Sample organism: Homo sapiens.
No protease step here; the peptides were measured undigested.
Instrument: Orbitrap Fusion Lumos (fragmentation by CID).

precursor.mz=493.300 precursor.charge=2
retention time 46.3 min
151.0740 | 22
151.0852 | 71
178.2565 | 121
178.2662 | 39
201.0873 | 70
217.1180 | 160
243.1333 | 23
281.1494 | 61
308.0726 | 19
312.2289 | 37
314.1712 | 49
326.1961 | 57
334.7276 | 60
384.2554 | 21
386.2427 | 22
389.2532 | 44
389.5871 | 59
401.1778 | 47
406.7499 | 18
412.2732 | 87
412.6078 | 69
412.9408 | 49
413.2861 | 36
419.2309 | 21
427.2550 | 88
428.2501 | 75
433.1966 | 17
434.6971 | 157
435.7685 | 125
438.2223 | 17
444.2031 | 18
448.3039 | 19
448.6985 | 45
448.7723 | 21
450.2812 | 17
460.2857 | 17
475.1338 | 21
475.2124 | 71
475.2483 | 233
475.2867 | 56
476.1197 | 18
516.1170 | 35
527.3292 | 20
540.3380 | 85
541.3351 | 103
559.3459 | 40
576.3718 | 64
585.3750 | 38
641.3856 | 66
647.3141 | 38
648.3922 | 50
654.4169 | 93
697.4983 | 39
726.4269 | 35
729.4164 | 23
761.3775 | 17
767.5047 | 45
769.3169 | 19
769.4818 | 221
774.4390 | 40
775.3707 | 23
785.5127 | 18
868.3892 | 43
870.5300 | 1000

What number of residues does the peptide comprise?
Number of residues: 9.

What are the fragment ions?
  870.5300 b8
  769.4818 b7
  217.1180 y2
  435.7685 b8^2
  541.3351 y5-18
  654.4169 y6-18
  427.2550 b4
  540.3380 b5
  428.2501 y4-18
  201.0873 b2
  641.3856 b6
  314.1712 b3
  767.5047 y7-18
  559.3459 y5
  243.1333 int EI
  448.7723 y8-18^2
  384.2554 y7-18^2
  785.5127 y7

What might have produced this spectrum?
AEIIITKTP
Assignment confidence: confident
Other possibilities: none close

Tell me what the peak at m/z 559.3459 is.
The ion y5 gives the peak at m/z 559.3459; it corresponds to the last 5 residues (ITKTP), charge 1+.